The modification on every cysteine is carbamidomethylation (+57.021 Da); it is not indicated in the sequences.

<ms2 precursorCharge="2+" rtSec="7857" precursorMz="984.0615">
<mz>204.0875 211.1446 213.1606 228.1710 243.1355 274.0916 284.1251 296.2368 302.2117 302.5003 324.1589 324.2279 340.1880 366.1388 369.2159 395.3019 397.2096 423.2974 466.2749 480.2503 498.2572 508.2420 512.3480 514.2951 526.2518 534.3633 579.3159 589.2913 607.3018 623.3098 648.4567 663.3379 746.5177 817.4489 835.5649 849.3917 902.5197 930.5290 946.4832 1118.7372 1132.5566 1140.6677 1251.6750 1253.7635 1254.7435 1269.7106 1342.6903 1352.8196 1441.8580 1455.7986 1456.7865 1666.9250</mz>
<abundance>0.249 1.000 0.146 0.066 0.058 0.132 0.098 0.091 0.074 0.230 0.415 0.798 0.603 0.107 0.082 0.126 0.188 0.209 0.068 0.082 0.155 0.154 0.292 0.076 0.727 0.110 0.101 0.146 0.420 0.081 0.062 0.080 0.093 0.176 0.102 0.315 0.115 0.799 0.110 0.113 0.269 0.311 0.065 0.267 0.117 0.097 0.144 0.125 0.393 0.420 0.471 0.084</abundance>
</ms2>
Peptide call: GEPLEPPEPSVPLLPLLVA
Probability: 99%
Alternative assignments: none in contention
Molecular formula: C93H151N19O27 | Precursor mass error: +2.9 ppm | Matched intensity: 49% | Bond coverage: 9 of 18 | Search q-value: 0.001 | Source protein: Neurogenic locus notch homolog protein 3 (NOTCH3, Q9UM47) | Residues: 1631-1649 | Taxon: Homo sapiens
Ions assigned: 284.1251 b3, 302.2117 y3, 324.1589 internal EPP, 324.2279 internal PLL, 340.1880 internal EPL, 369.2159 a4, 397.2096 b4, 423.2974 internal VPLL, 498.2572 a5, 508.2420 b5-18, 512.3480 y5, 526.2518 b5, 534.3633 internal PLLPL, 623.3098 b6, 663.3379 internal PLEPPE, 835.5649 y8, 849.3917 b8, 1118.7372 y11, 1132.5566 b11, 1342.6903 b13, 1441.8580 y14, 1455.7986 b14

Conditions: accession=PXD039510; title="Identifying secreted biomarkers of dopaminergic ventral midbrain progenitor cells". The analysed material came from Homo sapiens. Day 17 low-protein (0.2% N2) culture supernatant: urea denaturation, DTT/IAA, ethanol precipitation, trypsin digestion, iRT peptides; vesicles enriched by ultracentrifugation. Label-free DDA/DIA on Q Exactive HF-X. Conditions of this sample: method: label-free LC-MS/MS, Q Exactive HF-X. Proteins were cut into peptides with trypsin. Fragmentation was done with HCD.